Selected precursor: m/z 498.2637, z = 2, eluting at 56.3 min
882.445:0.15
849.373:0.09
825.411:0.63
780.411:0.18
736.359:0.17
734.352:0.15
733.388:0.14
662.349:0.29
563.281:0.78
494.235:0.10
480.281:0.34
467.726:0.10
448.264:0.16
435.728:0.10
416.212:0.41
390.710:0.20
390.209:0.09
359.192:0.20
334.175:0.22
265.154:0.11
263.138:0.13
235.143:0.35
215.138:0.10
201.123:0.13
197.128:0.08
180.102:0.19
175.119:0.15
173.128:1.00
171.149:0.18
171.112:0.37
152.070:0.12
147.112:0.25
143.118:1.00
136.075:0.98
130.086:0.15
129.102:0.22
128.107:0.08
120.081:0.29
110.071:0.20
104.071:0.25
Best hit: AVYVFGPDK
Chance of being right: 0.99
Monoisotopic mass: 994.5124 Da | Precursor mass error: +0.5 ppm | Share of listed intensity explained: 58% | Protein: Peroxiredoxin (AXG93_903s1190, A0A176VZA8) | Order not shown by the fragments: A1-V2, P7-D8
Fragment annotation:
120.081  F immonium
129.102  y1-H2O
130.086  y1-NH3
136.075  Y immonium
143.118  a2
147.112  y1
171.112  b2
235.143  int. VY-CO
263.138  int. VY
334.175  b3
359.192  y3
416.212  y4
563.281  y5
662.349  y6
825.411  y7

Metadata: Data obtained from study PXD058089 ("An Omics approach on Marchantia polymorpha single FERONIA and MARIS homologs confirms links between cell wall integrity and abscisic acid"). This one is from Marchantia polymorpha. Sample conditions: run type: fraction series; material: thallus with rhizoids; pooled conditions: Tak-1, Tak-2, Mpfer-1, Mpmri-1; extract: strong cation exchange fractionation; fraction: SCX fraction 6. Peptides were generated by digestion with trypsin. MS2 spectra: HCD, acquired on Q Exactive Plus.